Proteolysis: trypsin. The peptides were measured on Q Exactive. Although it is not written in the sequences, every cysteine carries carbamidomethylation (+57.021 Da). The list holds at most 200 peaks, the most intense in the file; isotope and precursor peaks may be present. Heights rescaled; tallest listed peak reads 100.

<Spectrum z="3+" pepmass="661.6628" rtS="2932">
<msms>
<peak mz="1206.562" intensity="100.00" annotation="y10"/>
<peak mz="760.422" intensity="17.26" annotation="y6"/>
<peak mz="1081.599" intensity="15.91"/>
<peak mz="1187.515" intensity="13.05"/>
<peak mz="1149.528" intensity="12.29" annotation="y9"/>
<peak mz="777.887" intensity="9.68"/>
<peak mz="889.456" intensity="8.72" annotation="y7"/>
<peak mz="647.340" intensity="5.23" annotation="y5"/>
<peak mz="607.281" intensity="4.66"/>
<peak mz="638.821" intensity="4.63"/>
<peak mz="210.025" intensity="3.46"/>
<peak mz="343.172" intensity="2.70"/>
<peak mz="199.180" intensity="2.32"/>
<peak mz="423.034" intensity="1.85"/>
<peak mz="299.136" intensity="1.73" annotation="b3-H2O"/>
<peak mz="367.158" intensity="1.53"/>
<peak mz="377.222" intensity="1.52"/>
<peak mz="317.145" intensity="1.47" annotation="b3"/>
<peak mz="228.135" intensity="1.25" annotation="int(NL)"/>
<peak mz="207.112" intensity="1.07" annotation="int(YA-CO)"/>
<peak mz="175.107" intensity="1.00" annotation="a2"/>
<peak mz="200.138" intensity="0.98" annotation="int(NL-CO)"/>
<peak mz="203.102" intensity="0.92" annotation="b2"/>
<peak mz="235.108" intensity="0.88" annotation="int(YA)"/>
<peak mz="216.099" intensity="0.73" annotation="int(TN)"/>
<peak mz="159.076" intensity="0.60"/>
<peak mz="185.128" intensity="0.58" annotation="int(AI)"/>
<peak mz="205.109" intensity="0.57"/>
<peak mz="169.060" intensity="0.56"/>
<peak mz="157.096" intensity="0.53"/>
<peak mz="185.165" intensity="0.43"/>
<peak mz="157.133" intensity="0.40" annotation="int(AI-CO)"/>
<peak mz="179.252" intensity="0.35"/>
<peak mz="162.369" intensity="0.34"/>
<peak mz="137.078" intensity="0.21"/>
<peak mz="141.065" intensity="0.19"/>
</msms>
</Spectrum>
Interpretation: TTNLYAIGEMEIEENKK (90%)
Modified residues: none | Molecular formula: C85H139N21O31S | Theoretical neutral mass: 1981.9667 Da | Precursor mass error: -0.0 ppm | Bonds covered: 7 of 16